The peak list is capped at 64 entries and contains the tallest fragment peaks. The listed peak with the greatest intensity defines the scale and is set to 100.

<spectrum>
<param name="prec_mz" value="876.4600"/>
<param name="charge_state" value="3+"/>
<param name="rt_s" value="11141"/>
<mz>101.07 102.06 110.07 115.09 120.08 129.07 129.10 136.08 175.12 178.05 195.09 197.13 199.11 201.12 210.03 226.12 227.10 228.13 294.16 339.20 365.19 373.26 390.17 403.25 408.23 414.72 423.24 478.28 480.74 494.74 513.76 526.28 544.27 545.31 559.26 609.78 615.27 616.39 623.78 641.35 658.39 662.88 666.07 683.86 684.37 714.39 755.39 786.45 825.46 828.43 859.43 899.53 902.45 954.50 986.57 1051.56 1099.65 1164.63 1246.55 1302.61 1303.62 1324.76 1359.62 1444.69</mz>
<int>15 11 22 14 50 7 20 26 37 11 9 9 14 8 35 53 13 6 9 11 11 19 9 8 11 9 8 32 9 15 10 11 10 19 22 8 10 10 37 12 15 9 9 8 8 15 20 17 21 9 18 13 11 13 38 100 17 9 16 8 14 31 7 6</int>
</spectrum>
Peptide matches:
* HGVAIYNFQGSGAPQLSLQIGDVVR via the M+1 peak 75%
* HGVAIYNFQ[Deamidated]GSGAPQLSLQIGDVVR 10%
The 1 Da shift has two readings: isotope or deamidation.
Protein: Dedicator of cytokinesis protein 2 (DOCK2, Q92608)
Protein positions: 12-36
Taxon: Homo sapiens
Measured neutral mass: 2626.358 Da (M+1 peak)
Explained peaks, assuming the first:
  226.12 int. GAP
  120.08 F immonium
  986.57 y9
  175.12 y1
  478.28 b5
  1324.76 y12
  136.08 Y immonium
  110.07 H immonium
  755.39 b7
  545.31 y5
  373.26 y3
  1099.65 y10
  786.45 y7
  658.39 y6
  101.07 Q immonium
  1303.62 b13 13C
  899.53 y8
  641.35 b6
  339.20 int. PQL
  902.45 b8
  365.19 b4
  544.27 b10++
  195.09 b2
  294.16 b3
  662.88 y12++
  1302.61 b13
  228.13 int. GVA

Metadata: The sample derives from Homo sapiens. Conditions of this sample: material: peripheral blood mononuclear cells; treatment: inflammatory stimulation plus dexamethasone; extract: cytoplasmic proteins. Enzyme used for proteolysis: trypsin. These are HCD spectra.